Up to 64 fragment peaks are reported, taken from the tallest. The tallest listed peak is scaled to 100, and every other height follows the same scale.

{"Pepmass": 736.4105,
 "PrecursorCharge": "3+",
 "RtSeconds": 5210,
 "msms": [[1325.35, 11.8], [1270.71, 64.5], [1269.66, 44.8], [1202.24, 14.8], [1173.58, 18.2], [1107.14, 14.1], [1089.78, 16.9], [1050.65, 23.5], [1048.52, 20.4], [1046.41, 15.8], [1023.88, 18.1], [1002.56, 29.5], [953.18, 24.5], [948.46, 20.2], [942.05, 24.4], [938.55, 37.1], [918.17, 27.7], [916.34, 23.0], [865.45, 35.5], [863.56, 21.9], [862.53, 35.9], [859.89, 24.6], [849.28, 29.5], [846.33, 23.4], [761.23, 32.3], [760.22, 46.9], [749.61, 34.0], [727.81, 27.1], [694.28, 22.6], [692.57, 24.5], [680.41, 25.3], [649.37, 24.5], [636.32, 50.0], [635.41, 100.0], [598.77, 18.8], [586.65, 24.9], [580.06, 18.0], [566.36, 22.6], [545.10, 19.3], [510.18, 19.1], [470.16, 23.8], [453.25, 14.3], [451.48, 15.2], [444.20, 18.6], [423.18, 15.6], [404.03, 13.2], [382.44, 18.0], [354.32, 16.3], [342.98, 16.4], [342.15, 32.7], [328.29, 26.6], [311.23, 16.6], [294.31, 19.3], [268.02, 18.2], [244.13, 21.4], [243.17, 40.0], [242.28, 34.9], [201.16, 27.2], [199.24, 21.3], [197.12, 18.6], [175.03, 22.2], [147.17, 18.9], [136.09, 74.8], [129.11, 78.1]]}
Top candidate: GANIQLLDLPGIIEGASQGKGR
Conf.: highly likely
Modified residues: none
Formula: C95H163N29O31
Calculated mass: 2206.2070 Da
Mass error: +1.2 ppm
Backbone bonds with an ion: 7 of 21
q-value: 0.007
Neutral mass: 2206.210 Da
Residues the ladder does not order: G1-A2, I4-Q5, D8-L9, P10-I12, I13-G21
Peak labels:
* 175.03 = y1 +R
* 1002.56 = y10
* 1269.66 = y13 +PGI
* 635.41 = y13 2+
* 749.61 = y15 2+ +DL
* 862.53 = y17 2+ +LL
* 129.11 = b2 +GA
* 243.17 = b3 +N
* 938.55 = b9
* 342.15 = y3-H2O

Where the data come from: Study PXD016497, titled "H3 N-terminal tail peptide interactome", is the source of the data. Derived from Xenopus laevis. Sample details: material: egg extract; extract: biotinylated H3.3 N-terminal tail peptide pull-down, streptavidin beads. Peptides were generated by digestion with trypsin. For these measurements the instrument was Orbitrap Fusion and fragmentation was done by HCD. Fragment m/z values are accurate only to about 0.5.